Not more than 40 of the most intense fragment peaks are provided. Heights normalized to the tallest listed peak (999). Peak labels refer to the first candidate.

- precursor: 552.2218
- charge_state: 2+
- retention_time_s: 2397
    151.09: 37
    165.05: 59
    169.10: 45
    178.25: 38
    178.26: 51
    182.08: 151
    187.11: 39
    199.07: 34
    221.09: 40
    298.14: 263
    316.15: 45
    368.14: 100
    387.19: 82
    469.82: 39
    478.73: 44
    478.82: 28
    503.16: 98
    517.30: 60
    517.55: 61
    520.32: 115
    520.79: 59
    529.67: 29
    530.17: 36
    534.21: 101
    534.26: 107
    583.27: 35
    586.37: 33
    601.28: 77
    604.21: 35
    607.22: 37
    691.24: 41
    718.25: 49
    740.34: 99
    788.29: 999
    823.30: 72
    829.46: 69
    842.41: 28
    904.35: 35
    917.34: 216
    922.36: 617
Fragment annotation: 182.08 = y1, 788.29 = y6, 917.34 = y7, 187.11 = b2, 316.15 = b3, 922.36 = b8, 169.10 = b2-H2O, 298.14 = b3-H2O, 904.35 = b8-H2O
Putative peptide: VSEDCIQM(ox)Y (leaning); VEEGDEEEPA (doubtful)
The fragments do not clearly separate these candidates.
Measured neutral mass: 1102.429 Da

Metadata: Sampled organism(s): Homo sapiens. Immunopeptidomics atlas of medulloblastoma: HLA class I and class II peptides were immunoprecipitated from tumors of patients and sequenced by LC-MS/MS to find tumor-associated antigens, compared against a benign immunopeptidome database and integrated with transcriptomic and epigenetic data. Each tumor gives HLA class I and, for some, class II eluates, often with repeated injections. Recorded for this sample: material: brain tumor tissue; clinical group: medulloblastoma; extract: HLA class I immunoprecipitation (W6/32). Digestion protocol: none (no protease). How were the spectra acquired? On Orbitrap Fusion Lumos, using CID.